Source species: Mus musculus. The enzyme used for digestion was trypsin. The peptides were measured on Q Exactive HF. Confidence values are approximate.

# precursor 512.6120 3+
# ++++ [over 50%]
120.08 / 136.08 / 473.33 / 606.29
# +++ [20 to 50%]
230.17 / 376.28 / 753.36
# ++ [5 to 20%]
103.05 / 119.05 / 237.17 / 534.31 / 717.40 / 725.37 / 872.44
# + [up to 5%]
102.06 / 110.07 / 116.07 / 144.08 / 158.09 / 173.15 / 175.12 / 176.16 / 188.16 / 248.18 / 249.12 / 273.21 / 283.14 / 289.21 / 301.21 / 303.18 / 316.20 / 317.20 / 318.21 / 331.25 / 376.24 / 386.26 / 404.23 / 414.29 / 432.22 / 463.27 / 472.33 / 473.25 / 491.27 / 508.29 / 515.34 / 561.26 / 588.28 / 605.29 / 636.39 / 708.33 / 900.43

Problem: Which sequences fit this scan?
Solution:
1. (tmt)-SSSDFFYPK(tmt) (0.99)

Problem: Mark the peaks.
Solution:
* 120.08 = Imm-F
* 136.08 = Imm-Y
* 230.17 = tag ion
* 237.17 = y2++
* 289.21 = a1
* 317.20 = b1
* 376.24 = a2
* 376.28 = y1
* 404.23 = b2
* 463.27 = a3
* 473.25 = b3-H2O
* 473.33 = y2
* 491.27 = b3
* 588.28 = b4-H2O
* 606.29 = b4
* 636.39 = y3
* 725.37 = a5
* 753.36 = b5
* 872.44 = a6
* 900.43 = b6

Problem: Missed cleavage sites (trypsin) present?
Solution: No.